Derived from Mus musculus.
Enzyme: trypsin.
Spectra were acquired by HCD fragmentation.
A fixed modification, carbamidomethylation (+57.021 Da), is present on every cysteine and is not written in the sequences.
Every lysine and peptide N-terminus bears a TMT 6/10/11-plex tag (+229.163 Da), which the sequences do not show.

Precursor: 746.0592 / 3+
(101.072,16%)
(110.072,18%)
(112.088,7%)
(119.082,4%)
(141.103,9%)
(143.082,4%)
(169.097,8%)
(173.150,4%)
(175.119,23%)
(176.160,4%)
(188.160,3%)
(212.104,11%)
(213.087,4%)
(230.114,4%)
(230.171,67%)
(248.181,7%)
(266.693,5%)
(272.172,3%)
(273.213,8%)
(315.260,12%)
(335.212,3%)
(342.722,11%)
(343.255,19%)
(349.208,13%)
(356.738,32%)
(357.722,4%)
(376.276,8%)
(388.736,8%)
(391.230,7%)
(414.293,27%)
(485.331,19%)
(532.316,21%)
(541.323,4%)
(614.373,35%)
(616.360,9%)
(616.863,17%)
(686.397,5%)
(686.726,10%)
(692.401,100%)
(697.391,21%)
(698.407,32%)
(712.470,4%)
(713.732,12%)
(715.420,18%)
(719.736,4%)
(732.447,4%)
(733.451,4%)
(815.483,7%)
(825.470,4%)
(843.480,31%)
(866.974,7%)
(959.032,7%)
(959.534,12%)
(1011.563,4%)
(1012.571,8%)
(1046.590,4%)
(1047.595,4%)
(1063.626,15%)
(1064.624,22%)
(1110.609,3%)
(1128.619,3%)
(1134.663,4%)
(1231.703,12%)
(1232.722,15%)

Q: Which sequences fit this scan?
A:
- LAAETQPAPNAS[Phospho]PM[Oxidation]KR (prob. 99%)

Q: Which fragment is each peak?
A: 230.171 -> intact tag; 614.373 -> b4; 356.738 -> y4-CH4SO^2; 843.480 -> b6; 414.293 -> b2; 175.119 -> y1; 485.331 -> b3; 343.255 -> b1; 715.420 -> b5; 101.072 -> Q immonium; 315.260 -> a1; 388.736 -> y4^2; 112.088 -> R-NH3 immonium; 815.483 -> a6; 266.693 -> y2^2; 712.470 -> y4-CH4SO; 825.470 -> b6-H2O; 1011.563 -> b8

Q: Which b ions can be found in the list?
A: b1, b2, b3, b4, b5, b6 and b8.